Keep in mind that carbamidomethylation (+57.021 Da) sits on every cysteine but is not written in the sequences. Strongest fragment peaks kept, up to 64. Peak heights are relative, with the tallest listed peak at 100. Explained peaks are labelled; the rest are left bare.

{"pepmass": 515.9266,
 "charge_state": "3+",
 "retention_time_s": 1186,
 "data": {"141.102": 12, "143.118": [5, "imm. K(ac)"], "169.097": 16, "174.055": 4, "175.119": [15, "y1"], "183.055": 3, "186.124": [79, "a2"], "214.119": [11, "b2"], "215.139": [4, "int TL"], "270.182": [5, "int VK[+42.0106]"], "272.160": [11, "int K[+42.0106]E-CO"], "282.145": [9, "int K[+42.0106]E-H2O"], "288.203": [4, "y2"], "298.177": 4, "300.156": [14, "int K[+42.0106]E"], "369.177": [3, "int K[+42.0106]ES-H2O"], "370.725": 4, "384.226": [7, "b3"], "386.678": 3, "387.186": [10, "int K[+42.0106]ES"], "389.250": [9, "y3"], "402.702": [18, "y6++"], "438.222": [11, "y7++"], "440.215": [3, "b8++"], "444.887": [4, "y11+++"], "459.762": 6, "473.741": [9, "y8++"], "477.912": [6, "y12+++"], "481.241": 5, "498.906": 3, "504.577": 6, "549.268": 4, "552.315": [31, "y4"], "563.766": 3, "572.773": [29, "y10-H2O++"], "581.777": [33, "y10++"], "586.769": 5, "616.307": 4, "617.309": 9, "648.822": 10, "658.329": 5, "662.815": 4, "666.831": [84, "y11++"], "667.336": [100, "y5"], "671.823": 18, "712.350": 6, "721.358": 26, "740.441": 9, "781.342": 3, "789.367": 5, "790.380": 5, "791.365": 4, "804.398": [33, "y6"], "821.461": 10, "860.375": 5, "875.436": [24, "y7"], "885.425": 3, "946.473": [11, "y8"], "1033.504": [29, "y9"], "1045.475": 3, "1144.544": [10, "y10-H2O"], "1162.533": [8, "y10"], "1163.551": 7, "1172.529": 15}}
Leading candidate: NVK[+42.0106]ESAAHDYTLR, probable; or [+42.0106]-NVKESAAHDYTLR, unlikely
Same sequence; the site is what is uncertain.
Modifications: acetylation on K3
Molecular formula: C66H104N20O23
Calculated monoisotopic mass: 1544.7583 Da
Explained intensity: 73%
Cleavages seen: 12 of 12
Protein: Tyrosine-protein phosphatase non-receptor type 11 (PTPN11, Q06124)
Protein positions: 387-399
Organism: Homo sapiens
Precursor neutral mass: 1544.758 Da
Stretches of unproven order: none

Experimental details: Sample species: Homo sapiens. The sample: run type: fraction series; strain: Jurkat; material: cell lysate; extract: ubiquitinated peptides (COFRADIC enrichment); method: Q Exactive. Enzymatic digestion was performed using trypsin. The peptide ions were fragmented by HCD.